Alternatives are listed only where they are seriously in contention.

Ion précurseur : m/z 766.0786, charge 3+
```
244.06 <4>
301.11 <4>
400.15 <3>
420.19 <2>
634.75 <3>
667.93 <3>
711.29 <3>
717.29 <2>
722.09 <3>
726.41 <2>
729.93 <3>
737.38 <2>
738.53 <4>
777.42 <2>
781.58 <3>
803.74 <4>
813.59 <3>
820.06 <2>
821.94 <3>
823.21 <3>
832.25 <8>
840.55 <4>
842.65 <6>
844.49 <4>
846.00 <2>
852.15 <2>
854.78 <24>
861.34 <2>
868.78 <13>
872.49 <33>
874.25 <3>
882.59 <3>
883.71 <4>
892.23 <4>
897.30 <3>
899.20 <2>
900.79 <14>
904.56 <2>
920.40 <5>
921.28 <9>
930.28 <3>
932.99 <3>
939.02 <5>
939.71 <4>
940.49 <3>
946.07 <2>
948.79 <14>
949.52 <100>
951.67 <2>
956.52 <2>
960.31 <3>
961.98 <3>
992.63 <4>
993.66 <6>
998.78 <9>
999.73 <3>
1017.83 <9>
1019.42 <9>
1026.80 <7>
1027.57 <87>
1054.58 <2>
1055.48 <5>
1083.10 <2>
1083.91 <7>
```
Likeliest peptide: DQGVGGVLISVAKGHLMTLC[Carbamidomethyl]AGL (prob. 0.99)
Mods: carbamidomethylation on C20; Bonds covered: 10 of 22; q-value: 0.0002; Protein: NAD-dependent malic enzyme (mae2, P40375); Stretches of unproven order: D1-Q2, I9-M17, A21-L23
Peak annotations: b2 = 244.06, b3 = 301.11, b4 = 400.15, y4 = 420.19, b8 = 726.41, b17^2+ = 832.25, y16^2+ = 842.65, b18^2+ = 882.59, y17^2+ = 892.23, b19^2+ = 939.02, y19^2+ = 949.52, y20^2+ = 998.78, b20^2+ = 1019.42, y21^2+ = 1027.57

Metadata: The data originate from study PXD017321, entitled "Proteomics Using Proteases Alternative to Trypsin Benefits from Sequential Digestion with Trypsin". The sample material stems from Schizosaccharomyces pombe OY26. Conditions of this sample: strain: oy26; material: whole cell lysate; extract: in-gel digest with AspN. Digestion was done with Asp-N. Fragmentation was carried out by CID, with LTQ Orbitrap Elite as the instrument. Expect fragment mass errors of up to 0.5 m/z.